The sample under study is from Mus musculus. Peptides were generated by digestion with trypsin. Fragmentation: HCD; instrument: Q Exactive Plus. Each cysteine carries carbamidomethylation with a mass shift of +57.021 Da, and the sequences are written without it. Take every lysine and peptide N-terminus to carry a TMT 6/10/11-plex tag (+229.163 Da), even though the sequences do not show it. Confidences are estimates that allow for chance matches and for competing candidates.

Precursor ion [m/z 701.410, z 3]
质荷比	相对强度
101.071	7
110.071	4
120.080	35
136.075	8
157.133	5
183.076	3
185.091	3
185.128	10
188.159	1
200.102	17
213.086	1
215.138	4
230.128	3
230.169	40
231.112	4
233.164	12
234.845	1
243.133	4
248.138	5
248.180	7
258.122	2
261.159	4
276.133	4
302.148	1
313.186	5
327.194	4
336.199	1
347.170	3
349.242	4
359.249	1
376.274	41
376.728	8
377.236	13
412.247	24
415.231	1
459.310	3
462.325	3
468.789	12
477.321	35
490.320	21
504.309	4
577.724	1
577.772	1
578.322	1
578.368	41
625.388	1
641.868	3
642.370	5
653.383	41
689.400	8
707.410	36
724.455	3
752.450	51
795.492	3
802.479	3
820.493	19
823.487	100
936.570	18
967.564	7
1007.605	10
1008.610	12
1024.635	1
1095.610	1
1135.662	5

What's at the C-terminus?
That is lysine (K).

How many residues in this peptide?
It contains 14 residues.

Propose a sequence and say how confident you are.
{"FIYVAIAQFIETTK": "99%"}

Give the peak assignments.
ion	m/z
immonium Q	101.071
immonium F	120.080
immonium Y	136.075
int(AI-CO)	157.133
int(AI)	185.128
int(AQ)	200.102
int(IE-CO)	215.138
tag ion	230.169
int(FI-CO)	233.164
int(IE)	243.133
int(QF-CO)	248.138
int(FI)	261.159
int(QF)	276.133
int(IAQ)	313.186
int(AQF)	347.170
a1	349.242
y1-NH3	359.249
y1	376.274
b1	377.236
y2-H2O	459.310
a2	462.325
y2	477.321
b2	490.320
y3	578.368
a3	625.388
b3	653.383
y4-H2O	689.400
y4	707.410
a4	724.455
b4	752.450
a5	795.492
y5-H2O	802.479
y5	820.493
b5	823.487
b6	936.570
y6	967.564
b7	1007.605
b7 13C	1008.610
y7	1095.610
b8	1135.662

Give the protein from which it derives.
Tyrosine-protein phosphatase non-receptor type 6 (Ptpn6, P29351), residues 507 to 520.

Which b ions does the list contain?
b1, b2, b3, b4, b5, b6, b7 and b8.

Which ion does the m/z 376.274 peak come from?
The ion y1 accounts for m/z 376.274: the last residue (K), charge 1+.

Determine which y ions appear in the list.
y1, y2, y3, y4, y5, y6 and y7.